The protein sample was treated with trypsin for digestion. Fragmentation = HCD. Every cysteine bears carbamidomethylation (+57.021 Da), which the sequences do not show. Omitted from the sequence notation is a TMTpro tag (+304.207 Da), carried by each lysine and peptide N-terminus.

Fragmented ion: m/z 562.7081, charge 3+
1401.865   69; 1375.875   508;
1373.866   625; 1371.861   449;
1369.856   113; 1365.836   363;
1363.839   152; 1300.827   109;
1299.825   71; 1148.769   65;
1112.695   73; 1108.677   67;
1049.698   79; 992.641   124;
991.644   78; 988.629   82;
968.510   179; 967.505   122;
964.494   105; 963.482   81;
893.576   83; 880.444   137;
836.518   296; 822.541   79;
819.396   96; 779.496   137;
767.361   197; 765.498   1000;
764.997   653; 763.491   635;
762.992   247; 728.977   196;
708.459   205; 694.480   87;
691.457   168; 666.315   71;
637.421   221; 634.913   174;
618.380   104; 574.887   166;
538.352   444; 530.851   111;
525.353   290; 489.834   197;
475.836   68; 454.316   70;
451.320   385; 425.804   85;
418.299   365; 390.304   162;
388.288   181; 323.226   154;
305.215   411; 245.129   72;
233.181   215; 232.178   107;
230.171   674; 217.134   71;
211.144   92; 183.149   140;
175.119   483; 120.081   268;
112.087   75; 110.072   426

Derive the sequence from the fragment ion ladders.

The neutral mass calculated from the precursor m/z 562.7081 and charge 3+ is 1685.102 Da.

With water plus a proton (19.018) as the starting point, the y ladder from the C-terminus reads:
y1 451.320: +432.302 = K(+304.21)
y2 538.352: +87.032 = S
y3 637.421: +99.069 = V
y4 708.459: +71.038 = A
y5 779.496: +71.037 = A
y6 836.518: +57.022 = G
MH+ - last y ion: 849.59 = tentatively K(+304.21) + L/I, after taking off the terminal +304.21, order unknown

b series (read from the N-terminus; start 1.007, a proton):
b1 418.299: +417.292 = L/I with the terminal +304.21
b ion 1049.698: +631.399 = a gap that this step does not resolve
b ion 1148.769: +99.071 = V
Taking water and the last b ion from MH+ leaves 519.33 = tentatively K(+304.21) + S, order unknown

Across the two ladders, b 418.299 to the complement of y 836.518: 432.30 = K(+304.21)

Match: LKGAAVSK, calculated mass 1685.102 Da. Telling L from I takes more than these masses.

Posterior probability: 0.99
Annotated peaks: {"y1": 451.320, "y2": 538.352, "y3": 637.421, "y4": 708.459, "y5": 779.496, "y6": 836.518, "y7 2+": 634.913, "b1": 418.299, "b2 2+": 425.804, "b3 2+": 454.316, "b4 2+": 489.834, "b5": 1049.698, "b5 2+": 525.353, "b6": 1148.769, "b6 2+": 574.887, "a1": 390.304, "tag ion": 305.215}